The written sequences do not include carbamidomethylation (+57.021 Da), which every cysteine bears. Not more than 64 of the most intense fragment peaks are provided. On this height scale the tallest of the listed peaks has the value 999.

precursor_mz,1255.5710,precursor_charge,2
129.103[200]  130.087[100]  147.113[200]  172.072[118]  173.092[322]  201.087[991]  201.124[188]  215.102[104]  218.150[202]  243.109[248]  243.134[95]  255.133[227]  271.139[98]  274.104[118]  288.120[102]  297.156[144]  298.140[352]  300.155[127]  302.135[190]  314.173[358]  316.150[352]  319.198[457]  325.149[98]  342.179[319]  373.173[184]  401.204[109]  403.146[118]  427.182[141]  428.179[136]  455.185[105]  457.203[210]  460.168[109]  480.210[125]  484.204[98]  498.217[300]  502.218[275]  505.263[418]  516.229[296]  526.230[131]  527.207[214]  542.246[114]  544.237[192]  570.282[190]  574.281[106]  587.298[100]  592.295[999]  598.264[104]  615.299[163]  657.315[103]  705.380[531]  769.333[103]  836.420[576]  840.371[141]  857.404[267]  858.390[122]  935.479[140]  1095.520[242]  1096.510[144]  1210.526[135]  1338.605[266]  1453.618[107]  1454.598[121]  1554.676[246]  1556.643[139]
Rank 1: AEISDVGNAVTDGADCVMLSGETAK
Conf.: 99%
Lower-ranked matches: none found
Modified residues: only the fixed ones
Molecular formula: C101H168N28O42S2
Mass error: -1.5 ppm
Share of listed intensity explained: 73%
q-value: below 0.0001
From protein: Pyruvate kinase (ace-8, Q7RVA8)
Location: 326-350
Precursor neutral mass: 2509.127 Da
Assignments: y1 147.11; y2 218.15; y3 319.20; y5 505.26; y6 592.30; y7 705.38; y8 836.42; y9 935.48; y10 1095.52; y13 1338.61; y15 1554.68; b2 201.09; b3 314.17; b4 401.20; b5 516.23; b6 615.30; b9 857.40; y1-H2O 129.10; y1-NH3 130.09; y2-NH3 201.12; y6-H2O 574.28; b5-H2O 498.22; b8-NH3 769.33; b9-NH3 840.37; a2 173.09; GN internal 172.07; DV internal 215.10; GNA internal 243.11; EI internal 243.13; VGN internal 271.14; TDG internal 274.10; GET internal 288.12; ISD-H2O internal 298.14; SDV internal 302.14; ISD internal 316.15; VGNA internal 342.18; VTDG internal 373.17

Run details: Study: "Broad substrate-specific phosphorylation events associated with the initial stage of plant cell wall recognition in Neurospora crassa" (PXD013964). Material from Neurospora crassa was analysed. Sample conditions: strain: FGSC 2489; genotype: wild type; medium: Vogel's salts, pre-grown on 2% sucrose; treatment: D-galacturonic acid + L-rhamnose; dose: 1 mM each; time: 2 minute. The proteins were cleaved with trypsin. Measurements were performed with Q Exactive as the instrument.